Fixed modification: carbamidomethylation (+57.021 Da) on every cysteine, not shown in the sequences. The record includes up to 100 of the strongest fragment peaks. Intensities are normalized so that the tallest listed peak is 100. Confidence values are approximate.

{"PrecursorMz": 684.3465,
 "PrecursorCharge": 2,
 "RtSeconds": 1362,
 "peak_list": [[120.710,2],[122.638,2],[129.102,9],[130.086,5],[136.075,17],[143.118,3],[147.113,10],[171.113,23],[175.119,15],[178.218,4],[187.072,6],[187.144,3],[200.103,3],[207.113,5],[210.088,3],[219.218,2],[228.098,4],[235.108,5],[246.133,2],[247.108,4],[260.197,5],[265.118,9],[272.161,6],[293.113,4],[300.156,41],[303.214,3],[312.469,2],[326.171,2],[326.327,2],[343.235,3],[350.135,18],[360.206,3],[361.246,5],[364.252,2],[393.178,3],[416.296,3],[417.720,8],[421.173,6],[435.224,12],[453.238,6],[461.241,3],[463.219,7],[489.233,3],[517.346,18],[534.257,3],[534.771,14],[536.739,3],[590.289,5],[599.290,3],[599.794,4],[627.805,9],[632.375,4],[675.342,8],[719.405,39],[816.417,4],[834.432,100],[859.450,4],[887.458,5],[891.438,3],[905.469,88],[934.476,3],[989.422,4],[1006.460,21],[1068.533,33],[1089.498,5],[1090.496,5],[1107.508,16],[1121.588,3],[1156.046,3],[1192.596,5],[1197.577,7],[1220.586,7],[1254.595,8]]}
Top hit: LGEYAN[Deamidated]SDTIKR - 99%
Chemical formula: C58H94N16O22
Monoisotopic mass: 1366.6729 Da
Precursor mass error: +4.1 ppm
Explained intensity: 77%
Cleavages seen: 11 of 11
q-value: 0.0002
Protein match: Uncharacterized protein (Fjoh_2067, A5FI73)
Taxon: Flavobacterium johnsoniae
Residues whose order the peaks leave open: none
Assignments:
136.075,imm(Y)
143.118,a2
171.113,b2
175.119,y1
187.072,internal GE
207.113,internal YA-28
235.108,internal YA
265.118,internal EY-28
272.161,a3
293.113,internal EY
300.156,b3
303.214,y2
343.235,internal TIK
350.135,internal GEY
360.206,y6^2+
416.296,y3
417.720,y7^2+
421.173,internal GEYA
435.224,a4
453.238,y8^2+
463.219,b4
517.346,y4
534.257,b5
534.771,y9^2+
590.289,y10-18^2+
599.290,y10^2+
599.794,y10^2+ M+1
627.805,y11^2+
632.375,y5
675.342,parent-18^2+
719.405,y6
816.417,y7-18
834.432,y7
887.458,y8-18
905.469,y8
1068.533,y9
1197.577,y10
1254.595,y11

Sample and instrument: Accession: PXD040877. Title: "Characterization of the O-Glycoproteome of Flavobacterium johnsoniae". Sample source (organism): Flavobacterium johnsoniae UW101. Recorded for this sample: strain: UW101; extract: SDS-PAGE gel bands, trypsin digest. Digestion was done with trypsin. Instrument | Orbitrap Fusion Lumos.